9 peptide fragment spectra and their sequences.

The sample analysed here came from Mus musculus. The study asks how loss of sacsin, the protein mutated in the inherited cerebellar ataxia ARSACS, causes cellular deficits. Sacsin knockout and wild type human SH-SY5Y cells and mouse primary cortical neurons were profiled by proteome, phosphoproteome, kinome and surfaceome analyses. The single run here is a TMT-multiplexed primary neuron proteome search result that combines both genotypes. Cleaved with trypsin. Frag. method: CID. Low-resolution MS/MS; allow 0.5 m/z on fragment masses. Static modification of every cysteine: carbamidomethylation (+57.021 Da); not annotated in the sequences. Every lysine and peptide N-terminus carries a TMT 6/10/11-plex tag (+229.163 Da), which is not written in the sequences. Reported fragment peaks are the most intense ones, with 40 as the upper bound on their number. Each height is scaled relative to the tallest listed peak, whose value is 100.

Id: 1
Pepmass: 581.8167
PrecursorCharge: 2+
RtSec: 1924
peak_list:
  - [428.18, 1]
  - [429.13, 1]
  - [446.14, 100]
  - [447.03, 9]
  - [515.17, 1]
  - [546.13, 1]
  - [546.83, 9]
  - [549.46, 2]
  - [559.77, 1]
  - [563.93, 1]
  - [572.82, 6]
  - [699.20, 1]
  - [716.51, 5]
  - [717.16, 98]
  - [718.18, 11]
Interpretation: TALSDPSSR
Match confidence: 90%
Source protein: HECT-type E3 ubiquitin transferase (Herc1, E9PZP8) | Location: 2733-2741
Peak labels:
ion	m/z
y4	446.14
y4 isotope	447.03
precursor-H2O 2+	572.82
b5	717.16
b5 isotope	718.18

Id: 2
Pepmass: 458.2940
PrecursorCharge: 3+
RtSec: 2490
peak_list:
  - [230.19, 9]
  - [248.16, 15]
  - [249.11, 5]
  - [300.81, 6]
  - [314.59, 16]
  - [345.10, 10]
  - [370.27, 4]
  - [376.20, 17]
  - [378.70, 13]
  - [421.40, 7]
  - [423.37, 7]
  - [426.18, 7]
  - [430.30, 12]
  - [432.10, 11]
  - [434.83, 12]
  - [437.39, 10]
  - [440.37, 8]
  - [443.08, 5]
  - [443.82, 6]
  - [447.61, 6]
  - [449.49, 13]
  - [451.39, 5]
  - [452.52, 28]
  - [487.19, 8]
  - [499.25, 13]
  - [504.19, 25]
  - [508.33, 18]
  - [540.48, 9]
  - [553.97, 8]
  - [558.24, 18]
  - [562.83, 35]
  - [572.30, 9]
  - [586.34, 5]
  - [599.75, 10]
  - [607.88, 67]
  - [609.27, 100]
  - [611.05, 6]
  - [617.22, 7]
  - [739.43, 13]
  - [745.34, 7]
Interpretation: RLEQIQK
Match confidence: 99%
Peak labels:
ion	m/z
b3 2+	314.59
y1	376.20
b4 2+	378.70
b5-H2O 2+	426.18
precursor-H2O 3+	452.52
y2-NH3	487.19
b2 or b6 2+	499.25
y2	504.19
y3	617.22
y4	745.34

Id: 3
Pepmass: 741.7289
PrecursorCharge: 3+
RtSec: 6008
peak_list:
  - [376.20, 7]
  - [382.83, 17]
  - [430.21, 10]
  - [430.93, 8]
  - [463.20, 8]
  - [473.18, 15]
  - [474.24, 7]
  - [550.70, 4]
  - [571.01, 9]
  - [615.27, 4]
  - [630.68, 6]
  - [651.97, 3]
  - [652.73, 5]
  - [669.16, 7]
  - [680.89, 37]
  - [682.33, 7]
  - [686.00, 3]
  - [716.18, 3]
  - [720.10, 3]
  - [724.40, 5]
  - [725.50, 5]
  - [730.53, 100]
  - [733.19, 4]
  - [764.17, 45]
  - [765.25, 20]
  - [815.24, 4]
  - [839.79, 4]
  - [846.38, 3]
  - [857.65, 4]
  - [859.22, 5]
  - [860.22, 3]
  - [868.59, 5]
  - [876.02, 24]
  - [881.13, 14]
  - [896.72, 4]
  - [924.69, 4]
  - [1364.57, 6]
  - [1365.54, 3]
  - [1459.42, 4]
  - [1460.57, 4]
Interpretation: DEGSYFLVYGVPGFSK
Match confidence: 90%
Source protein: Acetylcholinesterase (Ache, P21836) | Location: 364-379
Peak labels:
ion	m/z
y1	376.20
y5 2+	382.83
y2	463.20
b8 2+	571.01
b10 2+	680.89
b11 2+	730.53
y5	764.17
y5 isotope	765.25
y6-NH3	846.38
b14 2+	881.13
b15 2+	924.69

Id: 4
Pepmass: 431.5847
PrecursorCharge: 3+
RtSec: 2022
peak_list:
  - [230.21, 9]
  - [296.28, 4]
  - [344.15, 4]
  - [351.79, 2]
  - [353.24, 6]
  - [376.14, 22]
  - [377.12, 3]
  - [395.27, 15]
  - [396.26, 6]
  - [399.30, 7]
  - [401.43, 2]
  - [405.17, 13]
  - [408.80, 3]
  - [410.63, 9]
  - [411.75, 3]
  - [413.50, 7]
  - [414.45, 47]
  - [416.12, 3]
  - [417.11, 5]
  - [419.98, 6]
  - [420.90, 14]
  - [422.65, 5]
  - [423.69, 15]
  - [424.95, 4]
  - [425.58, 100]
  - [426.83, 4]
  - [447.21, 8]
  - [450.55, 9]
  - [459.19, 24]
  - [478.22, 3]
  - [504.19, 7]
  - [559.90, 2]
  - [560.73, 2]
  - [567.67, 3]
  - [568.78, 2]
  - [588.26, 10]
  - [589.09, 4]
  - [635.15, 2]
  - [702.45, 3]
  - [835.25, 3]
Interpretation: NLMNSGAK
Match confidence: 99%
Source protein: Unconventional myosin-Va (Myo5a, Q99104) | Location: 1732-1739
Peak labels:
ion	m/z
y4 2+	296.28
b1	344.15
b4 2+	351.79
y5 2+	353.24
y1	376.14
y1 isotope	377.12
b5 2+	395.27
b6-H2O 2+	414.45
b6 2+	423.69
precursor-H2O 3+	425.58
y2	447.21
b7-H2O 2+ or b7-NH3 2+	450.55
b7 2+	459.19
y3	504.19
b3	588.26
b3 isotope	589.09
b4	702.45

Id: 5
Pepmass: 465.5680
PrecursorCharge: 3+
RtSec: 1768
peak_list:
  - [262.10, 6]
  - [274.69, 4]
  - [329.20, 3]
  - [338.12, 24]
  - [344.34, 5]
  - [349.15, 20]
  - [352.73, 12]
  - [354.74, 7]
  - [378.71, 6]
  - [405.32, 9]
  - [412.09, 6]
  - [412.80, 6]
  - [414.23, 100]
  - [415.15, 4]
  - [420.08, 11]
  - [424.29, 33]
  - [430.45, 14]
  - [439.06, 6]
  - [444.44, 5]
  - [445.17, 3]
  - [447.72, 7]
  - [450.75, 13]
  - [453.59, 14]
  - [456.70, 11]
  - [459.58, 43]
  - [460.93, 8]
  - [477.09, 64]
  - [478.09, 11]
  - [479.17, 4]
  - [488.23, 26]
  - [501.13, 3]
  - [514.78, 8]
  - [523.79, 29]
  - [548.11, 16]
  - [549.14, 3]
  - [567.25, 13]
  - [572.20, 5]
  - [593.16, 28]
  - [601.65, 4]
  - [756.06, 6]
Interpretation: VTAADCAGASSR
Match confidence: 99%
Source protein: Proline rich 36 (Prr36, E9PV26) | Location: 978-989
Peak labels:
ion	m/z
y2	262.10
y6 2+	274.69
b1	329.20
y3	349.15
y7 2+	354.74
y4	420.08
b6 2+	424.29
y9 2+	447.72
b7-H2O 2+	450.75
y5	477.09
y5 isotope	478.09
b8 2+	488.23
b3	501.13
b9-H2O 2+	514.78
b9 2+	523.79
y6	548.11
y6 isotope	549.14
b10 2+	567.25
b4	572.20

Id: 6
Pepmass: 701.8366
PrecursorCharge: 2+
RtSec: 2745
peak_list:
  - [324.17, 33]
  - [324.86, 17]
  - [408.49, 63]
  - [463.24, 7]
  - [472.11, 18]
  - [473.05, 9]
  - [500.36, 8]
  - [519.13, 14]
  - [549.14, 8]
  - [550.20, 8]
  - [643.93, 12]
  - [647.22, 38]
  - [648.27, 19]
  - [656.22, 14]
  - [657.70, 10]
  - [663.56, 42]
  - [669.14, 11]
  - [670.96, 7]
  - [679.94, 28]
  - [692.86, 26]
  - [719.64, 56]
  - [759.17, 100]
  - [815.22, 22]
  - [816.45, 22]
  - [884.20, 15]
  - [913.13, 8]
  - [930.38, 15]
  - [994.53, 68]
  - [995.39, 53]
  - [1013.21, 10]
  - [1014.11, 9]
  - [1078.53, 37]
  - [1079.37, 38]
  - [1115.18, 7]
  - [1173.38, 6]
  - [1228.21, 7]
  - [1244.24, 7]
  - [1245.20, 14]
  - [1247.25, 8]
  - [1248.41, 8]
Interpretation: CEYCATTLR
Match confidence: 90%
Source protein: [F-actin]-monooxygenase MICAL3 (Mical3, Q8CJ19) | Location: 791-799
Peak labels:
ion	m/z
y4-H2O	472.11
b2	519.13
precursor-H2O 2+	692.86
y7	884.20
b5	913.13
y8	1013.21
b7	1115.18
b8	1228.21

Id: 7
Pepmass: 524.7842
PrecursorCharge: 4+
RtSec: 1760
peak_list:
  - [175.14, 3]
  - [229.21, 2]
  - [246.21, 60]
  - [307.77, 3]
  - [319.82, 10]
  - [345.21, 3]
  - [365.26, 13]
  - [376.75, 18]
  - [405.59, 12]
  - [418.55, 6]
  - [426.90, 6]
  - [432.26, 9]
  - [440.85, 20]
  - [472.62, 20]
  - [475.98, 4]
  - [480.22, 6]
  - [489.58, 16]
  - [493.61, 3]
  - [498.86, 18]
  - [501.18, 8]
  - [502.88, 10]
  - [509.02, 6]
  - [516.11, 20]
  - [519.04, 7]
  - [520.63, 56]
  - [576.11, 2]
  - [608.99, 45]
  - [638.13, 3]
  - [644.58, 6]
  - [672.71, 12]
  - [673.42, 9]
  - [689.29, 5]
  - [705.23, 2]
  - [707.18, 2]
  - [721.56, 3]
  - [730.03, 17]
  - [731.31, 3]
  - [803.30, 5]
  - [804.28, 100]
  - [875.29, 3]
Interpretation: AAEHNGAPDRTEEIK
Match confidence: 99%
Source protein: F-actin-uncapping protein LRRC16A (Carmil1, Q6EDY6) | Location: 1115-1129
Peak labels:
ion	m/z
b4 2+	319.82
b5 2+ or y1	376.75
b6 2+	405.59
b7 2+	440.85
y2-NH3	472.62
y2 or b8 2+	489.58
y6 2+	502.88
precursor-H2O 4+	520.63
y8 2+	608.99
y9 2+	644.58
y11 2+	730.03
b13 2+	804.28

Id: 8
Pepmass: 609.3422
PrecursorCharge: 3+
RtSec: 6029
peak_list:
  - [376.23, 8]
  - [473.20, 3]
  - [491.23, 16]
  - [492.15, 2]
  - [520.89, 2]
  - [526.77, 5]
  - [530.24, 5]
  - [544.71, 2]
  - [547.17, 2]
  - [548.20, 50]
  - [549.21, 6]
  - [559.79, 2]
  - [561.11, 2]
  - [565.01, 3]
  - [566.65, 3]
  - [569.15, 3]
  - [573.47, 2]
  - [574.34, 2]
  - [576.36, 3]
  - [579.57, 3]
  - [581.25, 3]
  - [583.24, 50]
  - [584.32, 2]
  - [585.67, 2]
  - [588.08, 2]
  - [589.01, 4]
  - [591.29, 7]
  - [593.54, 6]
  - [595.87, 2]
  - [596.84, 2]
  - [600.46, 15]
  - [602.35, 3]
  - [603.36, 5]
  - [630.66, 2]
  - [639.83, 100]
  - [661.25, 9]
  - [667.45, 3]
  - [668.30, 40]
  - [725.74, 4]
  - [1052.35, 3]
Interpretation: MAQYLTDILGDK
Match confidence: 90%
Source protein: 1-phosphatidylinositol 4,5-bisphosphate phosphodiesterase eta-2 (Plch2, A2AP18) | Location: 505-516
Peak labels:
ion	m/z
y1	376.23
y2-H2O	473.20
y2	491.23
y2 isotope	492.15
b7 2+	526.77
y3-H2O	530.24
y3	548.20
y3 isotope	549.21
b8 2+	583.24
b9 2+	639.83
y4	661.25
b10 2+	668.30
b11 2+	725.74
b7	1052.35

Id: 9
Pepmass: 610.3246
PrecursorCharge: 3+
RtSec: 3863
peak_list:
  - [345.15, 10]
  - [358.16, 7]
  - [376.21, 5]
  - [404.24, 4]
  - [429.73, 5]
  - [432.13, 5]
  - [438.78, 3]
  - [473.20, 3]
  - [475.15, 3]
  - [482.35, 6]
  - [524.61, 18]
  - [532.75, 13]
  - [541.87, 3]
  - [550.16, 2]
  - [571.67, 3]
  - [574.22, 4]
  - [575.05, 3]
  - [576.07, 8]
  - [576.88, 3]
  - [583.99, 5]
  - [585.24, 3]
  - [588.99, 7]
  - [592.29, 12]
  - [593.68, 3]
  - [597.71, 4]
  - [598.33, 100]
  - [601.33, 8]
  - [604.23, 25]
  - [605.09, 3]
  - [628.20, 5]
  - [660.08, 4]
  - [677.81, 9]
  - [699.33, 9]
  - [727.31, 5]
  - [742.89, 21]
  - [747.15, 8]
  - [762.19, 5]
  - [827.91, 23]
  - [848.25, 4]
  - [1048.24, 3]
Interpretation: GAPPGPTSSTSDLSGIR
Match confidence: 90%
Source protein: GDP-D-glucose phosphorylase 1 (Gdpgp1, Q3TLS3) | Location: 295-311
Peak labels:
ion	m/z
y3	345.15
b2	358.16
y4	432.13
b10-H2O 2+	532.75
b10 2+	541.87
b5-NH3	592.29
precursor-H2O 3+	604.23
b13 2+	699.33
b14 2+	742.89
b16 2+	827.91
y8	848.25